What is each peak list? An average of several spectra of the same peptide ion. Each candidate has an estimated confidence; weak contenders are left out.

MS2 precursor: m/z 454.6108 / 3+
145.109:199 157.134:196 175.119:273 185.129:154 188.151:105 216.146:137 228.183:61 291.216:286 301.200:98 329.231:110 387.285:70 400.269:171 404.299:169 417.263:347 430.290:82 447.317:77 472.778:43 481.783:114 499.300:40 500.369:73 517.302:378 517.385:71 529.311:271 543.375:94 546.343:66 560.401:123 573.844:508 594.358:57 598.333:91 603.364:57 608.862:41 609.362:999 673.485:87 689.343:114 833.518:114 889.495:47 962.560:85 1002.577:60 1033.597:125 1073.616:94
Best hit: [iTRAQ4plex]-ALAEC[Carbamidomethyl]LLK[iTRAQ4plex]R (confidence 99%)
Bond coverage: 8 of 8; Protein's organism: Plasmodium falciparum; Order not fixed by the main ion series: none
Assigned peaks:
  175.119 y1
  447.317 y2
  560.401 y3
  673.485 y4
  833.518 y5
  417.263 y5²⁺
  962.560 y6
  481.783 y6²⁺
  1033.597 y7
  517.302 y7²⁺
  573.844 y8²⁺
  216.146 b1
  329.231 b2
  400.269 b3
  529.311 b4
  689.343 b5
  594.358 b8²⁺
  430.290 y2-NH3
  543.375 y3-NH3
  472.778 y6-H2O²⁺
  188.151 a1
  157.134 internal LA-CO
  185.129 internal LA
  145.109 whole tag

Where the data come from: This one is from Plasmodium falciparum. The fragments were produced by HCD.